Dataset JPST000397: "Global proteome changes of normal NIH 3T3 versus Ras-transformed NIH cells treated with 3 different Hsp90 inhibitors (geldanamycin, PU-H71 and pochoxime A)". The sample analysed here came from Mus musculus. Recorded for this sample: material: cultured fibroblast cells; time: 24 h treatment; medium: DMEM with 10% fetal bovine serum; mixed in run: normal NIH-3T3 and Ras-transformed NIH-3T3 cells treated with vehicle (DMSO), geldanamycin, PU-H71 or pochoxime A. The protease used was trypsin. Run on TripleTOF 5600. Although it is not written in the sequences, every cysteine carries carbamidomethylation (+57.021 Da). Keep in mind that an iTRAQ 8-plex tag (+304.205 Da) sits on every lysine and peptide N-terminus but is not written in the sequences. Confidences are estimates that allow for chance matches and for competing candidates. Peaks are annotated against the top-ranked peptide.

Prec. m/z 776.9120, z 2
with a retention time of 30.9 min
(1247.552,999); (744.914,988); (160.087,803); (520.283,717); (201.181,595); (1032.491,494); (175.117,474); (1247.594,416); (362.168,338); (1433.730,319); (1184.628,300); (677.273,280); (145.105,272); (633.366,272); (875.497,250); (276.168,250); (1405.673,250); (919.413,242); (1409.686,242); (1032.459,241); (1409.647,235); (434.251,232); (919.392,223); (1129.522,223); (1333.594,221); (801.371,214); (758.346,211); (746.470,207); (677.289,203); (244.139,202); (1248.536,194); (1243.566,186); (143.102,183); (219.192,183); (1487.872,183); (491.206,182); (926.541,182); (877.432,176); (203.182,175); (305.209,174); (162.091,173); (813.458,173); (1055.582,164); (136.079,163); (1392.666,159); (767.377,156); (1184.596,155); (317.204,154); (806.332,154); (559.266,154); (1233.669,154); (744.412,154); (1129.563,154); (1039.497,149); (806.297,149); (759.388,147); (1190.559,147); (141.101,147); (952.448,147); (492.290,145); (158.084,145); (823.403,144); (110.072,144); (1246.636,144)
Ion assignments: y1+ +R at 175.12, b1+ +E at 434.25, y8-CH4SO+ at 813.46, y9-CH4SO+ at 926.54, y10-CH4SO+ at 1055.58
Peptide candidates: {"EELSNVLAAM(ox)R": "possible, 50%", "other": "possible, 50%"}
Neutral mass: 1551.809 Da